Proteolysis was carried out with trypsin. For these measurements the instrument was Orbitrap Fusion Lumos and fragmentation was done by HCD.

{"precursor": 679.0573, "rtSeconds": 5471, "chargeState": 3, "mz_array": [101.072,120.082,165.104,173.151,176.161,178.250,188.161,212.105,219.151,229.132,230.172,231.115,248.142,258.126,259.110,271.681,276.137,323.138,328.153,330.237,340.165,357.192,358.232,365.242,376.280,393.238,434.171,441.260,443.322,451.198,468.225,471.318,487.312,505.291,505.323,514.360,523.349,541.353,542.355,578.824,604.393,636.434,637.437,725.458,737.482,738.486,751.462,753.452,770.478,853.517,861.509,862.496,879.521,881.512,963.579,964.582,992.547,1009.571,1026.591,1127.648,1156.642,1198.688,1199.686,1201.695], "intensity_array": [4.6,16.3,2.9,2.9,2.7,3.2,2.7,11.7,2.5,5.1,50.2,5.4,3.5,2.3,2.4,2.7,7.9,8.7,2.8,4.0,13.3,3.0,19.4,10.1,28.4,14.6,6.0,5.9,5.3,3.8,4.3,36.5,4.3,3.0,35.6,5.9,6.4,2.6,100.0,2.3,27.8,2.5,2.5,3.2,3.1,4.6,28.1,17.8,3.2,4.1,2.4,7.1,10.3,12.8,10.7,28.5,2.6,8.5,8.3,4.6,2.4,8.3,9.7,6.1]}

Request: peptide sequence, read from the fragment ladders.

The 3+ precursor at m/z 679.0573 corresponds to a neutral mass of 2034.150 Da.

Reading from the C-terminal end, the y series starts at water plus a proton (19.018):
y1 376.280: +357.262 = K(+229.16)
y2 505.323: +129.043 = E
y3 604.393: +99.070 = V
y4 751.462: +147.069 = F
y5 879.521: +128.059 = Q
y6 1026.591: +147.070 = F
Gap between the last y ion and the whole peptide (MH+): 1008.57 = an unresolved gap

The b series is read from the N-terminus and starts from a proton (1.007):
b1 358.232: +357.225 = Q with the terminal +229.16
b2 471.318: +113.086 = L/I
b3 542.355: +71.037 = A
b5 753.452: +211.097 = tentatively N + P, order unknown
b6 881.512: +128.060 = Q
b7 1009.571: +128.059 = Q
b8 1156.642: +147.071 = F

Result: [TMT6plex]-QLA[211.097 Da]QQFQFVEK[TMT6plex], incomplete where a mass is shown. Any L could be I.

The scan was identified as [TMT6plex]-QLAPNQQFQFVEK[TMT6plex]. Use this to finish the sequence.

The gap of 211.097 is PN, calculated 211.096.
The peptide's calculated mass is 2034.130 Da.

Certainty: almost certain
Marked peaks: 101.072 (imm(Q)), 120.082 (imm(F)), 212.105 (internal PN), 230.172 (intact tag), 248.142 (internal QF-CO), 276.137 (internal QF), 330.237 (a1), 340.165 (internal PNQ), 358.232 (b1), 376.280 (y1), 443.322 (a2), 468.225 (internal PNQQ), 471.318 (b2), 487.312 (y2-H2O), 505.291 (y6-NH3^2+), 505.323 (y2), 514.360 (a3), 542.355 (b3), 604.393 (y3), 725.458 (a5), 751.462 (y4), 753.452 (b5), 853.517 (a6), 861.509 (y5-H2O), 862.496 (y5-NH3), 879.521 (y5), 881.512 (b6), 992.547 (b7-NH3), 1009.571 (b7), 1026.591 (y6), 1156.642 (b8)